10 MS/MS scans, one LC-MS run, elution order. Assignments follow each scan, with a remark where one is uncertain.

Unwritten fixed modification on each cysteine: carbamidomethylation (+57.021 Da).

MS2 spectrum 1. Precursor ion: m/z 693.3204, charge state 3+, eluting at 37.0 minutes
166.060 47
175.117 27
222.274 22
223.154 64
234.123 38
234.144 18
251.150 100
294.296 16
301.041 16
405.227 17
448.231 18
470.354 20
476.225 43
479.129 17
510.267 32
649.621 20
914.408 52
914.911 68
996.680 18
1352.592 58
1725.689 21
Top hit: LHPSGPHPGLSDEEDSTFR
Chance of being right: 0.60
Not ruled out: something unlisted [0.40]
Peaks accounted for:
mz,ion
175.117,y1
510.267,y4
1352.592,y12
914.408,y17(2+)
251.150,b2
405.227,y3-18
223.154,a2
476.225,internal PSGPH
914.911,y17(2+) M+1

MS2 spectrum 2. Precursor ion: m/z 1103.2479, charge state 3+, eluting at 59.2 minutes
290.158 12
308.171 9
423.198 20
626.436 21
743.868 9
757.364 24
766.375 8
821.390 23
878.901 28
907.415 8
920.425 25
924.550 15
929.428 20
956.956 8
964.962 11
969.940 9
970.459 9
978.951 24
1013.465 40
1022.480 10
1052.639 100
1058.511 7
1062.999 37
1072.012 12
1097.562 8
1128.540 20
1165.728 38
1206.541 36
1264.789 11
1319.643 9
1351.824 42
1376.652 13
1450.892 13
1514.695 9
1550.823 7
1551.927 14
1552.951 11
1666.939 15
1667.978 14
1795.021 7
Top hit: HAVDQERPSADLGHQDTVSVLPTVELRPIK
Chance of being right: 0.90
Peaks accounted for:
mz,ion
626.436,y5
1052.639,y9
1165.728,y10
1264.789,y11
1351.824,y12
1450.892,y13
1551.927,y14
1795.021,y16
308.171,b3
423.198,b4
1206.541,b11
1319.643,b12
1376.652,b13
757.364,b14(2+)
821.390,b15(2+)
878.901,b16(2+)
929.428,b17(2+)
978.951,b18(2+)
1022.480,b19(2+)
1072.012,b20(2+)
1128.540,b21(2+)
290.158,b3-18
920.425,b17-18(2+)
969.940,b18-18(2+)
970.459,b18-17(2+)
1013.465,b19-18(2+)
1062.999,b20-18(2+)
1097.562,precursor-17(3+)

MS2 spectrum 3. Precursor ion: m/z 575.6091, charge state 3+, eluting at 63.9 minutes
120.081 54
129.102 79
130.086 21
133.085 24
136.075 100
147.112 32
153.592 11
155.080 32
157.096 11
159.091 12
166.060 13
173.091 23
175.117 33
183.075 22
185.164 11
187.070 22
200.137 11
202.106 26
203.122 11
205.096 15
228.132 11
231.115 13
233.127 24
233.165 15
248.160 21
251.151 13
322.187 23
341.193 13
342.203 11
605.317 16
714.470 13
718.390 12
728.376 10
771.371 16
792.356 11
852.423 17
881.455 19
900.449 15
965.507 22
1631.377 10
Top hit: EAEGEAEKYLEEVTK
Chance of being right: 0.90
Peaks accounted for:
mz,ion
147.112,y1
248.160,y2
605.317,y5
718.390,y6
881.455,y7
129.102,y1-18
130.086,y1-17
183.075,b2-18
173.091,a2
136.075,imm(Y)

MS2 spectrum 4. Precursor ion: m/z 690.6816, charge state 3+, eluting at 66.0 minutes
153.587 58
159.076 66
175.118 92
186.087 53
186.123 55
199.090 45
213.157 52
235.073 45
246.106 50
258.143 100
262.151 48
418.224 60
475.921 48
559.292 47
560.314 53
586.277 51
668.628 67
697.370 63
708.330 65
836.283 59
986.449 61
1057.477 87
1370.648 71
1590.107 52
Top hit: TGVLANVSSAIAECHANISR
Chance of being right: 0.90
Peaks accounted for:
mz,ion
175.118,y1
262.151,y2
560.314,y5
697.370,y6
986.449,y8
1057.477,y9
708.330,y13(2+)
159.076,b2
258.143,b3
186.087,internal AN
213.157,internal VL
246.106,internal SSA

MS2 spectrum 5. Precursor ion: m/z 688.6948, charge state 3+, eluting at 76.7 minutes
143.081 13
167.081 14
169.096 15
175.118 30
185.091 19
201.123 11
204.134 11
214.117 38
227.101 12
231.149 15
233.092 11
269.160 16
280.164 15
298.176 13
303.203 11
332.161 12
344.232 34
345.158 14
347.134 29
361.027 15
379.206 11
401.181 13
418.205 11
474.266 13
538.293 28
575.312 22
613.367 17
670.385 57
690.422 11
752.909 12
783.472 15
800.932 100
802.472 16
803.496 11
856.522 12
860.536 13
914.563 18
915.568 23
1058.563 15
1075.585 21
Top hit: GGYSVPSIVEPEYLEIRR
Chance of being right: 0.60
Not ruled out: something unlisted [0.40]
Peaks accounted for:
mz,ion
175.118,y1
1075.585,y8
538.293,y8(2+)
800.932,y13(2+)
1058.563,y8-17
347.134,b4-18
280.164,internal PSI-18
298.176,internal PSI
Likely also present: IQHVVLLGMGGSSLGPEVLR (3+, m/z 688.05): b3 379.206, y5 613.367, y6 670.385, y7 783.472, b8 860.536

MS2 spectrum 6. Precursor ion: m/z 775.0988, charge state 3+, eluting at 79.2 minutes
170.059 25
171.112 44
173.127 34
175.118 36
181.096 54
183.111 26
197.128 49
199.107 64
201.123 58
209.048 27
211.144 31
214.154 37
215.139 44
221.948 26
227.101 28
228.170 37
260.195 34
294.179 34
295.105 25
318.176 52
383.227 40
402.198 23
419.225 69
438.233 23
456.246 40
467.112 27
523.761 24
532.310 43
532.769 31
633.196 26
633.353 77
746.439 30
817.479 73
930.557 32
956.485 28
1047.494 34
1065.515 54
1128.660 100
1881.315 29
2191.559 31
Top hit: QIDVKPAADGSLPTLAITLTNGK
Chance of being right: 0.90
Peaks accounted for:
mz,ion
318.176,y3
419.225,y4
532.310,y5
633.353,y6
746.439,y7
817.479,y8
930.557,y9
1128.660,y11
456.246,b4
402.198,y4-17
438.233,b4-18
1065.515,b11-17
532.769,b11-18(2+)
214.154,a2
171.112,internal PT-28
173.127,internal SL-28
181.096,internal PT-18
183.111,internal SL-18
197.128,internal TL-18
199.107,internal PT
201.123,internal SL
211.144,internal LP
215.139,internal TL
228.170,internal VK
383.227,internal PTLA

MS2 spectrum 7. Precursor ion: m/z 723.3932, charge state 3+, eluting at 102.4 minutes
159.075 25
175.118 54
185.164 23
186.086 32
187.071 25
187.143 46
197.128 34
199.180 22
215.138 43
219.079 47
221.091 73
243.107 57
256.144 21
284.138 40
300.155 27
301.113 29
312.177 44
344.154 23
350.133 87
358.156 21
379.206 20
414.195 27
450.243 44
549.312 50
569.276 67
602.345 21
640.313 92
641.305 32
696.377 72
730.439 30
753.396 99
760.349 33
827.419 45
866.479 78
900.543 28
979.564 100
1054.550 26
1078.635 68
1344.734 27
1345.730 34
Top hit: YGEITIGENIVLIIAGAEHR
Chance of being right: 0.99
Peaks accounted for:
mz,ion
175.118,y1
312.177,y2
569.276,y5
640.313,y6
753.396,y7
866.479,y8
979.564,y9
1078.635,y10
221.091,b2
350.133,b3
159.075,internal GE-28
187.071,internal GE
187.143,internal IT-28
197.128,internal IT-18
215.138,internal IT
300.155,internal GEI
301.113,internal GEN
414.195,internal IGEN
Likely also present: SMPWIEDQQGGLMFVAFGR (3+, m/z 723.68): b2 219.079, y3 379.206, y4 450.243, y5 549.312, y6 696.377, y7 827.419, y10 1054.550

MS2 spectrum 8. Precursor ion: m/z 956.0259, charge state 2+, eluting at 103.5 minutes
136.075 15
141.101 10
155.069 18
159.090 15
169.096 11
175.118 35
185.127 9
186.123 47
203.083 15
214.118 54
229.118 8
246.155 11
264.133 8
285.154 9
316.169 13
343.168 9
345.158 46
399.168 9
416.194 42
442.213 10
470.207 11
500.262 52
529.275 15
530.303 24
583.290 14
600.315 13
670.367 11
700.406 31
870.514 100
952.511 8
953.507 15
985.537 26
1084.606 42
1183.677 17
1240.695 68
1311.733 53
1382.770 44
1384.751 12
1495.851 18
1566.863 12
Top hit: NVMALAAGVVDGLGLGLNAR
Chance of being right: 0.99
Peaks accounted for:
mz,ion
175.118,y1
246.155,y2
530.303,y5
700.406,y7
870.514,y9
985.537,y10
1084.606,y11
1183.677,y12
1240.695,y13
1311.733,y14
1382.770,y15
1495.851,y16
214.118,b2
345.158,b3
416.194,b4
529.275,b5
600.315,b6
343.168,y3-17
399.168,b4-17
583.290,b6-17
186.123,a2
185.127,internal AL
203.083,internal MA
285.154,internal GLN
316.169,internal MAL

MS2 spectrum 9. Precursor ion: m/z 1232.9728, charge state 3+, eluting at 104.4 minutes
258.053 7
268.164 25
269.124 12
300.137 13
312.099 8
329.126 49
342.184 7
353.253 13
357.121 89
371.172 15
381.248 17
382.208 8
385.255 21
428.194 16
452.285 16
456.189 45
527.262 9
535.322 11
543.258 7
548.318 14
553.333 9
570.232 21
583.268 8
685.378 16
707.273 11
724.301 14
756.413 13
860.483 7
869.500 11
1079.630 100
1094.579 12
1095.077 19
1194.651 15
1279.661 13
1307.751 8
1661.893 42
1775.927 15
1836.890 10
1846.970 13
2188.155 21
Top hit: CNVVNPGLIATPMAAPLMANPEQLDPILAHYPIR
Chance of being right: 0.90
Peaks accounted for:
mz,ion
385.255,y3
548.318,y4
685.378,y5
756.413,y6
869.500,y7
1079.630,y9
1194.651,y10
1307.751,y11
1661.893,y14
1775.927,y15
1846.970,y16
2188.155,y19
1094.579,y19(2+)
1279.661,y23(2+)
258.053,b2-17
357.121,b3-17
456.189,b4-17
570.232,b5-17
724.301,b7-17
268.164,internal PGL
269.124,internal NPG
300.137,internal PMA
342.184,internal PLM
371.172,internal PMAA
381.248,internal PGLI
382.208,internal NPGL
452.285,internal PGLIA
527.262,internal PLMAN
553.333,internal PGLIAT
583.268,internal PEQLD
1095.077,y19(2+) M+1

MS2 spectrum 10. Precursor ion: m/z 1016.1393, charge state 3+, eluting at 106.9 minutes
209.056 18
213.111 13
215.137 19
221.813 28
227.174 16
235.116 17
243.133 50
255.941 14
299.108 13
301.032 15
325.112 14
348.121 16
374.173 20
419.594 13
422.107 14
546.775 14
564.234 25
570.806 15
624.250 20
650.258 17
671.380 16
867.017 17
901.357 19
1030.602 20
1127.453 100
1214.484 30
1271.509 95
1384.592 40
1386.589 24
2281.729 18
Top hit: ELMVGMGFQEIISNILGSPENYCSAMR
Chance of being right: 0.90
Peaks accounted for:
mz,ion
624.250,y5
901.357,y7
1127.453,y9
564.234,y9(2+)
1214.484,y10
1271.509,y11
1384.592,y12
243.133,b2
374.173,b3
215.137,a2
227.174,internal II

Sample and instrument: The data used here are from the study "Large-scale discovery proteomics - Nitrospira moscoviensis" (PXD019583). Sample source (organism): Nitrospira moscoviensis. The proteins had been digested by trypsin. The spectra were recorded on Q Exactive.